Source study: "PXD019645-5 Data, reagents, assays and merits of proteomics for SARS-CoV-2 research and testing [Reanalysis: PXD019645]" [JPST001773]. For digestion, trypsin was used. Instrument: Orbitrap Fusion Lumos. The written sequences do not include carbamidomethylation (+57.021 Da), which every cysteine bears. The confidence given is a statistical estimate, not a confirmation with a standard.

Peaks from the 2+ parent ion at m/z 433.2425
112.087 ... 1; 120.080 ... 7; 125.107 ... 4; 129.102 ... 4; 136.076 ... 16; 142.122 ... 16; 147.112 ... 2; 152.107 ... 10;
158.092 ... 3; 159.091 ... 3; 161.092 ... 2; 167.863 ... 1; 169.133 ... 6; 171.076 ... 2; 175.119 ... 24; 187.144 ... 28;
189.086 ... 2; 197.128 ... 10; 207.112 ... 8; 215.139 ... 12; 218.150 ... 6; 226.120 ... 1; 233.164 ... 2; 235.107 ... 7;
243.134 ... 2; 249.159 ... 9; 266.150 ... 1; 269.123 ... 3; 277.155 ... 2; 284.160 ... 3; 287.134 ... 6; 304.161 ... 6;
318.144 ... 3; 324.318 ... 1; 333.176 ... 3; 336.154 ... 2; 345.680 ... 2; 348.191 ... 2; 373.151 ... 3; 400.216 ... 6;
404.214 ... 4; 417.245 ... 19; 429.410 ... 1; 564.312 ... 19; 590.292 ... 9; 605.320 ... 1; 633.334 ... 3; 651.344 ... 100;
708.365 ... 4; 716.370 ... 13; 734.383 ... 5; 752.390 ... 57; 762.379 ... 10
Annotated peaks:
- 175.119: y1
- 304.161: y2
- 417.245: y3
- 564.312: y4
- 651.344: y5
- 752.390: y6
- 215.139: b2
- 158.092: y1-NH3
- 287.134: y2-NH3
- 400.216: y3-NH3
- 633.334: y5-H2O
- 734.383: y6-H2O
- 197.128: b2-H2O
- 284.160: b3-H2O
- 187.144: a2
- 161.092: internal TS-CO
- 171.076: internal TS-H2O
- 189.086: internal TS
- 207.112: internal SF-CO
- 235.107: internal SF
- 243.134: internal IE
- 318.144: internal TSF-H2O
- 336.154: internal TSF
- 348.191: internal SFI
- 112.087: immonium R-NH3
- 120.080: immonium F
Suggested sequence: LTSFIER
Estimated confidence: 99%
Next best: none close
Chemical formula: C39H64N10O12
Error: -0.1 ppm
Share of listed intensity explained: 71%
Backbone bonds with an ion: 6 of 6